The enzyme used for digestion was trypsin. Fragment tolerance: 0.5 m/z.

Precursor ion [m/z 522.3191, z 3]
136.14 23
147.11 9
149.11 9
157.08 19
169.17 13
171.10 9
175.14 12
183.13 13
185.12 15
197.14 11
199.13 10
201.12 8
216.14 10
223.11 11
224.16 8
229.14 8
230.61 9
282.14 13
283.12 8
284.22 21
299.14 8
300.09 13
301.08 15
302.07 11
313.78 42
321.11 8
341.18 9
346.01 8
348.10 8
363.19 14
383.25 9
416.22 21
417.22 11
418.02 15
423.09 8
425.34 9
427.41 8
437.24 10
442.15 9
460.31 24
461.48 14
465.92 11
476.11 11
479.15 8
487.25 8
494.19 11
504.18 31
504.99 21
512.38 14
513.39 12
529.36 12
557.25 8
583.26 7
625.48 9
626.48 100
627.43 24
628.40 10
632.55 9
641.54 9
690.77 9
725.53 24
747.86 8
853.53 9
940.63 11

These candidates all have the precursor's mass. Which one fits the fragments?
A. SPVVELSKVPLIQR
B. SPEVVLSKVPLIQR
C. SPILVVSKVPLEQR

A, that is, SPVVELSKVPLIQR. b and y ions that find a matching peak: 17 for A, 14 for B and 5 for C.

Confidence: near certain, 99%
What each peak is: 175.14 [y1] | 185.12 [b2] | 284.22 [b3] | 313.78 [y5++] | 383.25 [b4] | 416.22 [y3] | 427.41 [y7++] | 512.38 [b5 or y4-NH3] | 529.36 [y4] | 625.48 [b6] | 626.48 [y5] | 627.43 [y5 13C] | 641.54 [y11++] | 725.53 [y6] | 853.53 [y7] | 940.63 [y8]